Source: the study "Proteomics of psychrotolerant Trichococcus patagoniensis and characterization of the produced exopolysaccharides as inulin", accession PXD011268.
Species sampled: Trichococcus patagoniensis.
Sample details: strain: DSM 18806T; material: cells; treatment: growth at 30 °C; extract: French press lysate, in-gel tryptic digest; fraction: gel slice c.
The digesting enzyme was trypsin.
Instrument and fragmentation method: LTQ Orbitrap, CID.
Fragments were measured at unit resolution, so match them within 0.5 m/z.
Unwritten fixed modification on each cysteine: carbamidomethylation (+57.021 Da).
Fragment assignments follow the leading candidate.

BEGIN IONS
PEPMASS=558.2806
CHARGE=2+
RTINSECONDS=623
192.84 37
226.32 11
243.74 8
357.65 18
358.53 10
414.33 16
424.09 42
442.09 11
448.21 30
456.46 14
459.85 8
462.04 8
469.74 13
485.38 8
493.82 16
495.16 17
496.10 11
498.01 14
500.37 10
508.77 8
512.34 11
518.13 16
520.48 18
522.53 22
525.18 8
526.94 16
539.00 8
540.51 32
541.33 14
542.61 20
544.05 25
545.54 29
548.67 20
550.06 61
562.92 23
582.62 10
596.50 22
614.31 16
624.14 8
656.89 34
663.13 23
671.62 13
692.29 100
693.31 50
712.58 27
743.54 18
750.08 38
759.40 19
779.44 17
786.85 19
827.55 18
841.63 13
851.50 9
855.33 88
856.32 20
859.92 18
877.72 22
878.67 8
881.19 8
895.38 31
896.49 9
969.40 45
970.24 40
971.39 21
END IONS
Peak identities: 424.09 is y3 +YNK, 895.38 is y7, 692.29 is b6, 855.33 is b7 +Y, 969.40 is b8 +N, 448.21 is y7^2 or a4, 693.31 is b6 M+1, 856.32 is b7 M+1, 896.49 is y7 M+1
Candidate: GYVRSEYNK
Confidence: fairly confident, 95%
Mods: none
Precursor error: +5.3 ppm
Intensity explained: 30%
Backbone bonds with an ion: 4 of 8
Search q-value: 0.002
Protein's organism: Trichococcus patagoniensis
Residues the ladder does not order: G1-Y2, V3-E6